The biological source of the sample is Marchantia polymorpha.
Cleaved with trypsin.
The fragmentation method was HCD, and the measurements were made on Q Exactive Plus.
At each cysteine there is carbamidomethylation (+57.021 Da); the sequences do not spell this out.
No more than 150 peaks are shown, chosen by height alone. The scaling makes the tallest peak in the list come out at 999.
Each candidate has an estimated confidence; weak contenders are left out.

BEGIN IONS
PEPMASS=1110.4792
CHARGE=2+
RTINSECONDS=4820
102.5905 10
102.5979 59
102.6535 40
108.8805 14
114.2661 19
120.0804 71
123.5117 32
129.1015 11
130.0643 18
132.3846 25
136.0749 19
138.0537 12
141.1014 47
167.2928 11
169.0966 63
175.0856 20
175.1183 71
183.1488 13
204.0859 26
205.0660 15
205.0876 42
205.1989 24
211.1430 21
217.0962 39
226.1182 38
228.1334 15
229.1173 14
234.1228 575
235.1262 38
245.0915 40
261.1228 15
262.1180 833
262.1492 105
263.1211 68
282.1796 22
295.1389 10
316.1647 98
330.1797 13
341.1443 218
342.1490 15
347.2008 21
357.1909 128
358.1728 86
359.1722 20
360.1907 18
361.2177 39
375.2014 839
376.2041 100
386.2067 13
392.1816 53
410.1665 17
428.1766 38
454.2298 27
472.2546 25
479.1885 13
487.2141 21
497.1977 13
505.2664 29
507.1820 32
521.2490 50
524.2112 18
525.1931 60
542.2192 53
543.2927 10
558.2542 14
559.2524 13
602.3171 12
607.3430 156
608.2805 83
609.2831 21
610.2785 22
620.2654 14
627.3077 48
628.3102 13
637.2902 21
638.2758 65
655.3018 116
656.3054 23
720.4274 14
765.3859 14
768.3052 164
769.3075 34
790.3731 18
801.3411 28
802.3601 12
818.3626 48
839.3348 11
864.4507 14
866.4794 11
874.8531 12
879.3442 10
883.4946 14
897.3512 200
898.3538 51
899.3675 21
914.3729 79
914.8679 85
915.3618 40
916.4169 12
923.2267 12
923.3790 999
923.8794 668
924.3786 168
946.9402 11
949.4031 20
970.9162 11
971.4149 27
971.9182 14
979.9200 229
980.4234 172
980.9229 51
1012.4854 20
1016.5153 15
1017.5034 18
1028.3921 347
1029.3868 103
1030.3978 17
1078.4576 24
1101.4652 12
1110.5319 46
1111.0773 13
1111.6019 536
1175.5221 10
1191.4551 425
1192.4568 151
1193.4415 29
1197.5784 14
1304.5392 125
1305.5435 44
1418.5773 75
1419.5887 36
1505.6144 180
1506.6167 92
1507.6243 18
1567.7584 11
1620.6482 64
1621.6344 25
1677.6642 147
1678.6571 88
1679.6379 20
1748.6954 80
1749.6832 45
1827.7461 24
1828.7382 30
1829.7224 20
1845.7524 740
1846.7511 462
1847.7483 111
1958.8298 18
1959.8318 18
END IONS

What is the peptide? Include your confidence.
NFLPAGDSNLYMECSCVSR
Probability: 0.99

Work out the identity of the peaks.
120.0804,imm F
136.0749,imm Y
141.1014,int PA-CO
169.0966,int PA
175.1183,y1
183.1488,int LP-CO
211.1430,int LP
226.1182,int PAG
228.1334,int NL
234.1228,a2
235.1262,a2 13C
245.0915,b2-NH3
262.1180,b2
262.1492,y2
263.1211,b2 13C
282.1796,int LPA
341.1443,int PAGD
342.1490,int PAGD 13C
357.1909,b3-H2O
358.1728,b3-NH3
361.2177,y3
375.2014,b3
376.2041,b3 13C
428.1766,int PAGDS
472.2546,b4
521.2490,y4
542.2192,int PAGDSN
543.2927,b5
608.2805,y5
609.2831,y5 13C
768.3052,y6
769.3075,y6 13C
839.3348,y14 2+
874.8531,y15 2+
879.3442,y7-H2O
897.3512,y7
898.3538,y7 13C
914.3729,y16-H2O 2+
914.8679,y16-H2O 2+ 13C
915.3618,y16-H2O 2+ 13C2
916.4169,b9
923.3790,y16 2+
923.8794,y16 2+ 13C
924.3786,y16 2+ 13C2
970.9162,y17-H2O 2+
971.4149,y17-NH3 2+
971.9182,y17-NH3 2+ 13C
979.9200,y17 2+
980.4234,y17 2+ 13C
980.9229,y17 2+ 13C2
1028.3921,y8
1029.3868,y8 13C
1030.3978,y8 13C2
1101.4652,precursor-H2O 2+
1191.4551,y9
1192.4568,y9 13C
1304.5392,y10
1305.5435,y10 13C
1418.5773,y11
1419.5887,y11 13C
1505.6144,y12
1506.6167,y12 13C
1507.6243,y12 13C2
1620.6482,y13
1677.6642,y14
1678.6571,y14 13C
1748.6954,y15
1827.7461,y16-H2O
1828.7382,y16-NH3
1845.7524,y16
1846.7511,y16 13C
1847.7483,y16 13C2

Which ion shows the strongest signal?
m/z 923.3790, ion y16 2+, the last 16 residues (PAGDSNLYMECSCVSR), charge 2+.

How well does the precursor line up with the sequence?
Computed m/z 1110.4796, giving -0.3 ppm error.

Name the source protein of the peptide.
Uncharacterized protein (Mp_3g13440, A0AAF6B0E9), residues 45 to 63.